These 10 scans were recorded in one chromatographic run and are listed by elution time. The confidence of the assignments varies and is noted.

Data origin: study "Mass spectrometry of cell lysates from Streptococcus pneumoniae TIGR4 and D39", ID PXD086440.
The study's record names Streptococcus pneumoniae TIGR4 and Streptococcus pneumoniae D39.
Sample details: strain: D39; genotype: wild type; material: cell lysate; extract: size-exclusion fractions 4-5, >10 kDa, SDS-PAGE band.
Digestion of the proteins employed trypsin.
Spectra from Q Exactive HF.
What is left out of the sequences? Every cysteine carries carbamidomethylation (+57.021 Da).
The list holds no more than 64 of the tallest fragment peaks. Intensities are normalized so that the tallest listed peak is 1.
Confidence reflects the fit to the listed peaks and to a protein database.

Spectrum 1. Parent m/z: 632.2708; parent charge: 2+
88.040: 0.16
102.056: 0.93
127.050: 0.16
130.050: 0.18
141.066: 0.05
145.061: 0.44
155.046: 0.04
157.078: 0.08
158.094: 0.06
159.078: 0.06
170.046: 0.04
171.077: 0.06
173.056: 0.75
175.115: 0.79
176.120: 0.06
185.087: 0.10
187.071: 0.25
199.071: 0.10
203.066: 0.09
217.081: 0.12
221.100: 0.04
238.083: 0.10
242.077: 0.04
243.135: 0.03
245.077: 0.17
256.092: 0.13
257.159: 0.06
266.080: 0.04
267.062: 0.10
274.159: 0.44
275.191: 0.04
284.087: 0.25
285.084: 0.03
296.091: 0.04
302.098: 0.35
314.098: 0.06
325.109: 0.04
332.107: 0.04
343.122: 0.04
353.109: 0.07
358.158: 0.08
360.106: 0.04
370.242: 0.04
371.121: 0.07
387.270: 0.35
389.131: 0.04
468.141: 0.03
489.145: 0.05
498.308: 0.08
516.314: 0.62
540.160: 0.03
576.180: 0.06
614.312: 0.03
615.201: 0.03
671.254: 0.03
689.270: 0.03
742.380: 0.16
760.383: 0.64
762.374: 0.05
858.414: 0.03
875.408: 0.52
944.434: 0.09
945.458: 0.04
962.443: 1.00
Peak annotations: 387.270 y3; 516.314 y4; 760.383 y6; 875.408 y7; 962.443 y8; 173.056 b2; 302.098 b3; 389.131 b4; 158.094 y1-NH3; 257.159 y2-NH3; 370.242 y3-NH3; 498.308 y4-H2O; 614.312 y5-NH3; 742.380 y6-H2O; 944.434 y8-H2O; 155.046 b2-H2O; 284.087 b3-H2O; 371.121 b4-H2O; 88.040 a1; 145.061 a2; 159.078 int. GE-CO; 187.071 int. GE; 199.071 int. ES-H2O; 203.066 int. SD; 217.081 int. ES; 243.135 int. EL; 245.077 int. DE; 314.098 int. ESD-H2O; 332.107 int. ESD; 358.158 int. DEL; 360.106 int. DED; 489.145 int. DEDE; 102.056 immonium E
Best match: DGESDEDELVR
Estimated confidence: 99%
Intensity explained: 72%
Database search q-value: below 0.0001
Protein: Aminopeptidase (pepN, A0A0H2ZN13)

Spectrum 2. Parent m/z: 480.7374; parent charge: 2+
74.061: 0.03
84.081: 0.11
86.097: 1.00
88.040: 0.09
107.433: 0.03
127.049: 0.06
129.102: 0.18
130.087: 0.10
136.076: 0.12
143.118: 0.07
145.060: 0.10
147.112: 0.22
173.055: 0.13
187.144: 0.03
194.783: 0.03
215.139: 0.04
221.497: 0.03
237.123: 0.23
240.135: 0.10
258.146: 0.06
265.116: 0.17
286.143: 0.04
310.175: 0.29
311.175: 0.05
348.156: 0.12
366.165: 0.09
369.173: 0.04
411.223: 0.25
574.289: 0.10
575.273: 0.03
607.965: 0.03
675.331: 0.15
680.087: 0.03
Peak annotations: 147.112 y1; 310.175 y2; 411.223 y3; 574.289 y4; 675.331 y5; 173.055 b2; 286.143 b3; 129.102 y1-H2O; 130.087 y1-NH3; 369.173 b4-H2O; 88.040 a1; 145.060 a2; 258.146 a3; 187.144 int. LT-CO; 215.139 int. LT; 237.123 int. TY-CO; 265.116 int. TY; 348.156 int. TYT-H2O; 366.165 int. TYT; 74.061 immonium T; 84.081 immonium K-NH3; 86.097 immonium L/I; 136.076 immonium Y
Best match: DGLTYTYK
Estimated confidence: 99%
Intensity explained: 89%
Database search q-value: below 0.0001

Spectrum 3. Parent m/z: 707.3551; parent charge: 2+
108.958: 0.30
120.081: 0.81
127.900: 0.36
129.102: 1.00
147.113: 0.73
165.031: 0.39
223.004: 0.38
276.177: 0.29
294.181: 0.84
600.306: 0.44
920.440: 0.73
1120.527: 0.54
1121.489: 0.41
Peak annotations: 147.113 y1; 294.181 y2; 920.440 b7; 1120.527 b9; 129.102 y1-H2O; 120.081 immonium F
Best match: KYREEVDAEFK
Estimated confidence: 90%
Intensity explained: 64%
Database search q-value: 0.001
Protein: Ribonuclease Y (rny, Q04J36)

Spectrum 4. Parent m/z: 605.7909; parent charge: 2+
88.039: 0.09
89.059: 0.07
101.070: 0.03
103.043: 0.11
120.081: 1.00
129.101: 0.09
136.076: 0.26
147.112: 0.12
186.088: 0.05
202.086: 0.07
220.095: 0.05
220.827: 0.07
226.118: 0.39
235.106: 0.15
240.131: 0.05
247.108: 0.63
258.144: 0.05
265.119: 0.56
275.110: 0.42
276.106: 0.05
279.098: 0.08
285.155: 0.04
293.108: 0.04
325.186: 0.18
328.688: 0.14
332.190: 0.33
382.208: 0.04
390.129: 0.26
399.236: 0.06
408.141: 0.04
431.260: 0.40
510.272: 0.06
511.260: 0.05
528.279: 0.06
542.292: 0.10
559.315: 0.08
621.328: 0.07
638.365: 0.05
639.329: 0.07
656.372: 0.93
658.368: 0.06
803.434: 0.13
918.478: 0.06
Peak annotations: 147.112 y1; 332.190 y3; 431.260 y4; 559.315 y5; 656.372 y6; 328.688 y6++; 803.434 y7; 918.478 y8; 293.108 b2; 408.141 b3; 129.101 y1-H2O; 258.144 y2-NH3; 542.292 y5-NH3; 390.129 b3-H2O; 265.119 a2; 226.118 int. PQ; 279.098 int. YD; 285.155 int. QVG; 325.186 int. PQV; 382.208 int. PQVG; 88.039 immonium D; 101.070 immonium Q; 120.081 immonium F; 136.076 immonium Y
Best match: EYDFPQVGQK
Estimated confidence: 99%
Intensity explained: 71%
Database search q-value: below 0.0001
Protein: Saccharopine dehydrogenase (lys1, A0A0H2ZP94)

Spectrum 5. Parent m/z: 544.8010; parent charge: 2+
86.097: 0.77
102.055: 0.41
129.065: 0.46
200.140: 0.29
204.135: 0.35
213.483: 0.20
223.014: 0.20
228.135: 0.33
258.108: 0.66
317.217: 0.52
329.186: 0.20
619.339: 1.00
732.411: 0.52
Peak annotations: 204.135 y2; 317.217 y3; 228.135 b2; 329.186 b3; 200.140 a2; 86.097 immonium L/I
Best match: NLTTNDLIGK
Estimated confidence: 90%
Intensity explained: 41%
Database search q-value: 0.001

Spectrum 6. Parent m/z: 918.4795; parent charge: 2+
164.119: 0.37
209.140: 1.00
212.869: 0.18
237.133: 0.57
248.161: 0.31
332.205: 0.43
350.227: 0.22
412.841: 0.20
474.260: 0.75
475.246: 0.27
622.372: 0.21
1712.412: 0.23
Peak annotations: 248.161 y2; 474.260 y4; 237.133 b2; 332.205 b3-H2O; 209.140 a2
Best match: HVLGLEGANSAELAPETK
Estimated confidence: 60%

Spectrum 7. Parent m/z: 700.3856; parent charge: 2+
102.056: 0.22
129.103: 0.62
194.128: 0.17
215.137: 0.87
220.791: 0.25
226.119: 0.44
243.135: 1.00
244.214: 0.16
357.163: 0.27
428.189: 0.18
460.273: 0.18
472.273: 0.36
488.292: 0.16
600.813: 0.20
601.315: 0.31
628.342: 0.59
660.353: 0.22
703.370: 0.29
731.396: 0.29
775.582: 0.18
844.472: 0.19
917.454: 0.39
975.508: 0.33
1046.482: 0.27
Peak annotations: 460.273 y4; 660.353 y6; 731.396 y7; 844.472 y8; 975.508 y9; 600.813 y11++; 129.103 y1-H2O; 102.056 immonium E
Best match: KAPQMIAAELAEK
Estimated confidence: 99%
Intensity explained: 28%
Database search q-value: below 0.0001
Protein: Arginine--tRNA ligase (argS, Q04I94)

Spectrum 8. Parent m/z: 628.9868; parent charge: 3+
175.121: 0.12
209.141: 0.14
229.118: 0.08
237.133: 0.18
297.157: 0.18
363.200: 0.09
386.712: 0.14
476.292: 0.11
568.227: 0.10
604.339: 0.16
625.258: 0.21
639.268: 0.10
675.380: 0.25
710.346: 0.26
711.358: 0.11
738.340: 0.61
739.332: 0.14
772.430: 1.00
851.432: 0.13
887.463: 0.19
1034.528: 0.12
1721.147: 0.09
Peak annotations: 175.121 y1; 363.200 y3; 476.292 y4; 604.339 y5; 675.380 y6; 772.430 y7; 386.712 y7++; 887.463 y8; 1034.528 y9; 237.133 b2; 568.227 b5; 625.258 b6; 738.340 b7; 851.432 b8; 209.141 a2; 710.346 a7; 229.118 int. VE; 297.157 int. PAQ
Best match: HVESDGLIFDPAQITSR
Estimated confidence: 99%
Intensity explained: 90%
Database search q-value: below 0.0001

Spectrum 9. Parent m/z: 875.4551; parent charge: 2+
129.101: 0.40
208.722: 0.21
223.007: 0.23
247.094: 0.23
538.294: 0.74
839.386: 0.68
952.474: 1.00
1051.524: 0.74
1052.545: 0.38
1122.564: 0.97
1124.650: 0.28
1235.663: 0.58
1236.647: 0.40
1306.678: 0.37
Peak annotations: 538.294 y4; 839.386 y7; 952.474 y8; 1051.524 y9; 1122.564 y10; 1235.663 y11; 1306.678 y12
Best match: KAEDALAVLGEDYLSR
Estimated confidence: 90%
Intensity explained: 70%
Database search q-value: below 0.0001
Protein: Oligoendopeptidase F (pepF, A0A0H2ZL72)

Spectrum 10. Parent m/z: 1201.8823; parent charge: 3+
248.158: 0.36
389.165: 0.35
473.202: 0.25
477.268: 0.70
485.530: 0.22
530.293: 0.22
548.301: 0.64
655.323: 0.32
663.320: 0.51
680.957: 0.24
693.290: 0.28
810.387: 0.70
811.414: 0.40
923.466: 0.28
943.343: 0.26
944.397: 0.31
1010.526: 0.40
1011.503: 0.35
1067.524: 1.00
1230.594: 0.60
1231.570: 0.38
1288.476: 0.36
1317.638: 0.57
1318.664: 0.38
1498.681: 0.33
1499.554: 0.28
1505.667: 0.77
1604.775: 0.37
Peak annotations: 248.158 y2; 477.268 y4; 548.301 y5; 663.320 y6; 810.387 y7; 923.466 y8; 1010.526 y9; 1067.524 y10; 1230.594 y11; 1317.638 y12; 1505.667 y14; 1604.775 y15; 473.202 b5; 1288.476 b12; 530.293 y5-H2O; 389.165 int. VSSD
Best match: AASNESYGYTEDPIVSSDIVGMSYGSLFDATQTK
Estimated confidence: 90%
Intensity explained: 68%
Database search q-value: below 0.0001
Protein: Glyceraldehyde-3-phosphate dehydrogenase (gap, A0A0H2ZNS0)